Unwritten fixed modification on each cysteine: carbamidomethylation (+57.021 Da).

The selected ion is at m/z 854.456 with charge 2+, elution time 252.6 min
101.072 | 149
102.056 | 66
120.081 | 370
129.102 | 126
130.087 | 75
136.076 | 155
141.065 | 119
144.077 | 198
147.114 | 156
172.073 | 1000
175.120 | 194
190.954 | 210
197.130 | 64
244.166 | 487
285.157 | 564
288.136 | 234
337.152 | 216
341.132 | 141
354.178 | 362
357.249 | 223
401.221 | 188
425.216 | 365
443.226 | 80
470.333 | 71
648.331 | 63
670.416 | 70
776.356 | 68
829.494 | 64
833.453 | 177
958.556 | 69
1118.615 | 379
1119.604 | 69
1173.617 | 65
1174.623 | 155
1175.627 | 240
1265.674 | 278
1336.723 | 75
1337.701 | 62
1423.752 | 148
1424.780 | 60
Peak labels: 101.072 (immonium Q), 102.056 (immonium E), 120.081 (immonium F), 129.102 (y1-H2O), 130.087 (y1-NH3), 136.076 (immonium Y), 144.077 (a1), 147.114 (y1), 172.073 (b1), 244.166 (y2), 285.157 (b2), 354.178 (b3-H2O), 357.249 (y3), 425.216 (b4-H2O), 443.226 (b4), 470.333 (y4), 670.416 (y6), 776.356 (b7), 1118.615 (y10), 1265.674 (y11), 1336.723 (y12), 1423.752 (y13)
Rank 1: (carb)-QLSAFGEYVAEILPK (secure, 99%)
Mods: carbamylation on the N-terminus; Molecular formula: C79H122N18O24; Monoisotopic mass: 1706.8879 Da; Bond coverage: 11 of 14

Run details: The sample material stems from Homo sapiens. Experimental condition: material: cell line; strain: TYKNU. Peptides were generated by digestion with trypsin. Fragmentation type: HCD.